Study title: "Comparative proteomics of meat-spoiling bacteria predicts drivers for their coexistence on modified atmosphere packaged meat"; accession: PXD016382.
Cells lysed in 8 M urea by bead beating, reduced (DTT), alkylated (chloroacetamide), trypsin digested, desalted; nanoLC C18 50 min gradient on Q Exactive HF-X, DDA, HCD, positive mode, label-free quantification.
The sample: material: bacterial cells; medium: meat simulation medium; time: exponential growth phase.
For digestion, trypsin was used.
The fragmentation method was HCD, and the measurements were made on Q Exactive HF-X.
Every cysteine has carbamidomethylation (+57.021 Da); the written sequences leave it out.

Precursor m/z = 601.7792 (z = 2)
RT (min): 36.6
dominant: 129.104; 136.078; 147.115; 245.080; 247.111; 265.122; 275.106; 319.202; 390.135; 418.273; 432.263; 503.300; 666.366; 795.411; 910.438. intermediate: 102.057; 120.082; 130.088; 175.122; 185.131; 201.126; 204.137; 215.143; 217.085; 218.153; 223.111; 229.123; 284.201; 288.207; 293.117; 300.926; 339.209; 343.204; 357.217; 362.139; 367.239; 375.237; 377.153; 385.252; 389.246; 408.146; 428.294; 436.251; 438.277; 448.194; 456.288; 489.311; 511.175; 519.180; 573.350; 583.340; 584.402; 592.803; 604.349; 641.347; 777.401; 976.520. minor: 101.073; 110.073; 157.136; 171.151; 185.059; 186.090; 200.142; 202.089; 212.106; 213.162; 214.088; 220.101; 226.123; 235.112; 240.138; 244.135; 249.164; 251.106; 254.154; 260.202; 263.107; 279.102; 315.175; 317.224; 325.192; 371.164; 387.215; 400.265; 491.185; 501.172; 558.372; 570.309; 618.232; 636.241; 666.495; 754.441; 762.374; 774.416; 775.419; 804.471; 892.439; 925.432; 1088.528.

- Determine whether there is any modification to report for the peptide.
  The answer is no.

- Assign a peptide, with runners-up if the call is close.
  1) EYDEYAGSIR - 99%

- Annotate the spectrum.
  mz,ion
102.057,a1
136.078,Imm-Y
175.122,y1
201.126,internal SI
217.085,internal DE-CO
235.112,internal YA
245.080,internal DE
251.106,internal YD-CO
265.122,a2
275.106,b2-H2O
279.102,internal YD
288.207,y2
293.117,b2
375.237,y3
390.135,b3-H2O
408.146,b3
432.263,y4
503.300,y5
519.180,b4-H2O
666.366,y6
777.401,y7-H2O
795.411,y7
910.438,y8